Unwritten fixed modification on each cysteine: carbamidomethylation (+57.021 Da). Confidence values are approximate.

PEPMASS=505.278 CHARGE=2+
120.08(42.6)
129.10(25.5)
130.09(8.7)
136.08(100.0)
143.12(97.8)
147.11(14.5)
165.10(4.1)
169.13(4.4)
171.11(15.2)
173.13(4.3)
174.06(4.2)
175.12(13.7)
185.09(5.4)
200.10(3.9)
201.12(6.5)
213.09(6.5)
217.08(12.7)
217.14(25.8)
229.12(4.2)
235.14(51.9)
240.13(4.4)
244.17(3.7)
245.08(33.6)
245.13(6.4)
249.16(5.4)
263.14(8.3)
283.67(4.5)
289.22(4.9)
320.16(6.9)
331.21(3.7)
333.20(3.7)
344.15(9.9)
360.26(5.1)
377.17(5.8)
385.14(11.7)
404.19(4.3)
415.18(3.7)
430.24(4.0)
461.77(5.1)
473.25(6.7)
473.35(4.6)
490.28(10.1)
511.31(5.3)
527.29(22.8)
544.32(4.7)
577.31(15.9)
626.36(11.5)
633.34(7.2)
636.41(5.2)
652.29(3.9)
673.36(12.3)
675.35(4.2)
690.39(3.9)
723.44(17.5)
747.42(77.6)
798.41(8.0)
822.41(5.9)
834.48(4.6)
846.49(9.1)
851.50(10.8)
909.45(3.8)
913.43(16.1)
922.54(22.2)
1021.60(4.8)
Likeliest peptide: YVGLSPAFR
Reliability: 0.99
Other possibilities: n/a
Mods: none; Monoisotopic mass: 1008.5393 Da; Intensity explained: 56%; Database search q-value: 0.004; Neutral mass: 1008.541 Da
Peaks accounted for: Imm-F at 120.08; Imm-Y at 136.08; int. GL-28 at 143.12; int. GL at 171.11; int. LS-28 at 173.13; y1 at 175.12; int. SP at 185.09; int. LS at 201.12; a2 at 235.14; b2-18 at 245.13; b2 at 263.14; b3 at 320.16; y4-17 at 473.25; y4 at 490.28; y5 at 577.31; y6-17 at 673.36; y6 at 690.39; y7 at 747.42; y8 at 846.49

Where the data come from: Sample details: organism: Metallosphaera javensis; material: whole cells; treatment: none (host monoculture). Protease used: trypsin. Run on Orbitrap Exploris 480, fragmented with HCD.